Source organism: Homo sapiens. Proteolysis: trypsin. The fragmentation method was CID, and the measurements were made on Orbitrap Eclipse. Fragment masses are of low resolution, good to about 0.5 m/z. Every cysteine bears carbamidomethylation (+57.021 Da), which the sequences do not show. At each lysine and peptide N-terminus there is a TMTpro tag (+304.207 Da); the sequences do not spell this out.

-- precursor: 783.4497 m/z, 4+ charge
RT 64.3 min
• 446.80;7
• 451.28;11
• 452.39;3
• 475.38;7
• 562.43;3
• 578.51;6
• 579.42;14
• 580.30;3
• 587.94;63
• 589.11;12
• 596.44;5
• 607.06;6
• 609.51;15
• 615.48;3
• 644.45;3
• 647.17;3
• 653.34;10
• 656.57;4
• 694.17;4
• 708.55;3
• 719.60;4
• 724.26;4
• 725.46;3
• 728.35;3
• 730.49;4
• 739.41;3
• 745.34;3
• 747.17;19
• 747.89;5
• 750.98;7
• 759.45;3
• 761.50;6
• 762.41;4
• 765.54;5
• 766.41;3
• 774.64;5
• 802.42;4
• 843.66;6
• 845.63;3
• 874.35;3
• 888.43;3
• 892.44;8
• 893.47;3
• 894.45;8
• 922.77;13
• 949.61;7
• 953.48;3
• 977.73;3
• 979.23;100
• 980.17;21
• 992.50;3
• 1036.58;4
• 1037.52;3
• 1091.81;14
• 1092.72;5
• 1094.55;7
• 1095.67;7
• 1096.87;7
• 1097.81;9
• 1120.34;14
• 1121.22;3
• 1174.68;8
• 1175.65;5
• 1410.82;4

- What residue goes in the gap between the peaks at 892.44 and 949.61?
  A residue mass of 57.02, that of glycine (G), matches the observed gap of 57.17.

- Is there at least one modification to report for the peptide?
  No modification to report.

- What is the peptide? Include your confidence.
  YYNKPLLGQTGLPQGPSEQK
Match confidence: very strong
Lower-ranked matches: none close

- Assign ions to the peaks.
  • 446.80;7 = y5^2
• 451.28;11 = y1
• 452.39;3 = y1 iso1
• 475.38;7 = none
• 562.43;3 = y2-NH3
• 578.51;6 = none
• 579.42;14 = y2
• 580.30;3 = y2 iso1
• 587.94;63 = y8^2
• 589.11;12 = none
• 596.44;5 = none
• 607.06;6 = none
• 609.51;15 = none
• 615.48;3 = none
• 644.45;3 = y9^2
• 647.17;3 = none
• 653.34;10 = none
• 656.57;4 = none
• 694.17;4 = none
• 708.55;3 = y3
• 719.60;4 = none
• 724.26;4 = none
• 725.46;3 = none
• 728.35;3 = b3-NH3
• 730.49;4 = none
• 739.41;3 = none
• 745.34;3 = b3
• 747.17;19 = none
• 747.89;5 = none
• 750.98;7 = b7^2
• 759.45;3 = none
• 761.50;6 = none
• 762.41;4 = none
• 765.54;5 = none
• 766.41;3 = none
• 774.64;5 = none
• 802.42;4 = none
• 843.66;6 = none
• 845.63;3 = none
• 874.35;3 = none
• 888.43;3 = none
• 892.44;8 = y5
• 893.47;3 = y5 iso1
• 894.45;8 = b10^2
• 922.77;13 = b11^2
• 949.61;7 = y6
• 953.48;3 = none
• 977.73;3 = y16^2
• 979.23;100 = b12^2
• 980.17;21 = none
• 992.50;3 = none
• 1036.58;4 = none
• 1037.52;3 = none
• 1091.81;14 = b14^2
• 1092.72;5 = none
• 1094.55;7 = none
• 1095.67;7 = none
• 1096.87;7 = none
• 1097.81;9 = none
• 1120.34;14 = b15^2
• 1121.22;3 = none
• 1174.68;8 = y8
• 1175.65;5 = y8 iso1
• 1410.82;4 = none

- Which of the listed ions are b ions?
  b3, b7, b10, b11, b12, b14 and b15.

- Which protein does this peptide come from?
  Cadherin EGF LAG seven-pass G-type receptor 2 (CELSR2, Q9HCU4), residues 1459 to 1478.